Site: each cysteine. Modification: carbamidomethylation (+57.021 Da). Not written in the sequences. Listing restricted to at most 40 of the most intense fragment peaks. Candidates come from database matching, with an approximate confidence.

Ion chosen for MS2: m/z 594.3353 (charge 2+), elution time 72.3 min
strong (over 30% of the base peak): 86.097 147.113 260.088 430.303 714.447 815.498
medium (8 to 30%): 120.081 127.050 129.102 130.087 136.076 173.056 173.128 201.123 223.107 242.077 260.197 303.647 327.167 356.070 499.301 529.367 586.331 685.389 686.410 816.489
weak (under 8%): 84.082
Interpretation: GDSLTNAVGLLK (confidence 99%)
Mods: none; Error: +0.2 ppm; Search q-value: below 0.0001; Neutral mass: 1186.656 Da; Order not fixed by the main ion series: G1-D2, N6-A7, G9-L10
Explained peaks: 147.113 [y1 +K], 260.197 [y2 +L], 430.303 [y4 +GL], 529.367 [y5 +V], 714.447 [y7 +NA], 815.498 [y8 +T], 173.056 [b2 +GD], 260.088 [b3 +S], 129.102 [y1-18], 130.087 [y1-17], 499.301 [y10-18^2+], 242.077 [b3-18], 173.128 [int SL-28], 201.123 [int SL], 84.082 [imm K-17], 86.097 [imm L/I]

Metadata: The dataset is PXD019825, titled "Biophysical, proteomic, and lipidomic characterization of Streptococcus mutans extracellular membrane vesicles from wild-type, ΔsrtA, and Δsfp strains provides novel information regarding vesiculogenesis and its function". Sample from Streptococcus mutans serotype C. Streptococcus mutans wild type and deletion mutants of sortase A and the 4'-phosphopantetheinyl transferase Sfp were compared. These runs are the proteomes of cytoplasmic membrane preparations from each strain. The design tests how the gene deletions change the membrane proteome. Experimental condition: material: cytoplasmic membrane; medium: Terleckyj defined medium; genotype: sfp deletion. Peptides were generated by digestion with trypsin. Source instrument: Q Exactive HF.